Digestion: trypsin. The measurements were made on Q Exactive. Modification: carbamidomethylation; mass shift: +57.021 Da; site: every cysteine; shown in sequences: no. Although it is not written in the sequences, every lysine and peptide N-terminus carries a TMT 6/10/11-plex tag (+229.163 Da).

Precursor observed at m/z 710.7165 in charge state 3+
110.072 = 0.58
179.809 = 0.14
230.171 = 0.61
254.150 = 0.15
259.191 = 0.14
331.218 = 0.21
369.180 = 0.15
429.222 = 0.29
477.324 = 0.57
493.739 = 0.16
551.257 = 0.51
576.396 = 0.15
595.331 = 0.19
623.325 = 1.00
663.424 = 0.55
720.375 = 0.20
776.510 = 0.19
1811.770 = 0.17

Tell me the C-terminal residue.
Lysine, written K.

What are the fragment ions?
y2: 477.324
y3: 576.396
y4: 663.424
y5: 776.510
b1: 331.218
b3: 623.325
b4: 720.375
b5++: 429.222
b6++: 493.739
b7++: 551.257
a3: 595.331
int PGV: 254.150
int DPGV: 369.180
imm. H: 110.072
tag ion: 230.171

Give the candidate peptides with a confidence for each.
TYEPHEDPGVLSVTK (0.99)